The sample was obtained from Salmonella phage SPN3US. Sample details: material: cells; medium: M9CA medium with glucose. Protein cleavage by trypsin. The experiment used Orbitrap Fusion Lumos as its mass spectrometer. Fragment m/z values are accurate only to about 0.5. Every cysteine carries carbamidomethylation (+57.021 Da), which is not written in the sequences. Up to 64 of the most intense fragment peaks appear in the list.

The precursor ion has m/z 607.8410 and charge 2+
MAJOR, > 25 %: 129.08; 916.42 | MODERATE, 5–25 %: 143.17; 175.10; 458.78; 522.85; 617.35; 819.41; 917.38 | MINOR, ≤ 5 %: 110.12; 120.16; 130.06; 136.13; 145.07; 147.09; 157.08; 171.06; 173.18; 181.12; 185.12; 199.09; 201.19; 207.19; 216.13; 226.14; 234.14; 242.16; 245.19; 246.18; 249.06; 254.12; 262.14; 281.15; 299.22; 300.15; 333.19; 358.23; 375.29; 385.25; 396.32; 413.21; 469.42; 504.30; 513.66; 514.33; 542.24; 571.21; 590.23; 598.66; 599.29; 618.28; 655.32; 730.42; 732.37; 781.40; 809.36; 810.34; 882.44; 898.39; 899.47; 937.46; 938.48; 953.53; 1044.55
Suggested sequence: GLKPSDIELSR
Probability: 99%
Not ruled out: -
Calculated mass: 1213.6667 Da
Error: +0.7 ppm
Share of listed intensity explained: 52%
Backbone bonds with an ion: 9 of 10
Protein match: Uncharacterized protein (SPN3US_0077, G5DEH0)
Protein positions: 353-363
Organism: Salmonella phage
Measured neutral mass: 1213.667 Da
Residues the ladder does not order: G1-L2
Annotated peaks: [(143.17, "a2"), (171.06, "b2"), (175.10, "y1"), (242.16, "b5^2"), (262.14, "y2"), (281.15, "b3-H2O"), (375.29, "y3"), (458.78, "y8^2"), (504.30, "y4"), (522.85, "y9^2"), (617.35, "y5"), (618.28, "y5 13C"), (732.37, "y6"), (819.41, "y7"), (898.39, "y8-H2O"), (916.42, "y8"), (917.38, "y8 13C"), (1044.55, "y9")]